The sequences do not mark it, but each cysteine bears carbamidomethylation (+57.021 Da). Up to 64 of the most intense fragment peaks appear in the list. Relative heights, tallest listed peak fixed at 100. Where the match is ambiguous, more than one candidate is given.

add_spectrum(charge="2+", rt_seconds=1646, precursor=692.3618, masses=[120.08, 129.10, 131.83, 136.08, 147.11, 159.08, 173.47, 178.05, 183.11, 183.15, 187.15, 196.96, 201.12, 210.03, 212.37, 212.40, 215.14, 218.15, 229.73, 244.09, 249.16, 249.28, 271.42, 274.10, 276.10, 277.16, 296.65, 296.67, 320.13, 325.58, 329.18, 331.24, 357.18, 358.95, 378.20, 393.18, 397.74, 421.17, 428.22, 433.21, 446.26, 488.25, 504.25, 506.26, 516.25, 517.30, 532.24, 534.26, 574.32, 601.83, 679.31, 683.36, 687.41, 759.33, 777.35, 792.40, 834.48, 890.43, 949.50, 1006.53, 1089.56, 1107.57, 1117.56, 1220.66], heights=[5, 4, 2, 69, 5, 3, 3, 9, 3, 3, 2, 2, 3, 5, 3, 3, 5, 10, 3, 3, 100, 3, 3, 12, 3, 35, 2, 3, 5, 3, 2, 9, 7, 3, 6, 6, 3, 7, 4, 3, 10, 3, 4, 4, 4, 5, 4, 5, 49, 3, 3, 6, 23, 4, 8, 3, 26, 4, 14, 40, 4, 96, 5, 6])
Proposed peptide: YLTGDFIGADIAK [99%]
PTMs: none | Monoisotopic mass: 1382.7082 Da | Matched intensity: 84% | Bonds covered: 12 of 12 | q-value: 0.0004 | Neutral mass: 1382.709 Da | Residues whose order the peaks leave open: none
Peak annotations: 120.08 is imm. F, 129.10 is y1-H2O, 136.08 is imm. Y, 147.11 is y1, 159.08 is internal TG, 187.15 is internal LT-CO, 201.12 is y2-NH3, 215.14 is internal LT, 218.15 is y2, 244.09 is internal GAD, 249.16 is a2, 274.10 is internal TGD, 277.16 is b2, 320.13 is internal GDF, 331.24 is y3, 357.18 is internal IGAD, 378.20 is b3, 421.17 is internal TGDF, 433.21 is internal GDFI, 446.26 is y4, 517.30 is y5, 532.24 is b5-H2O, 574.32 is y6, 601.83 is y12-H2O++, 679.31 is b6-H2O, 683.36 is precursor-H2O++, 687.41 is y7, 792.40 is b7-H2O, 834.48 is y8, 949.50 is y9, 1006.53 is y10, 1089.56 is y11-H2O, 1107.57 is y11, 1220.66 is y12

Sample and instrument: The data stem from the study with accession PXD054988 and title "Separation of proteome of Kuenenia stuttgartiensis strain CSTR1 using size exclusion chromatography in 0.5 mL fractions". Sample source (organism): Candidatus Kuenenia stuttgartensis. The protease here was trypsin. The instrument was Orbitrap Fusion, and the fragmentation method was HCD.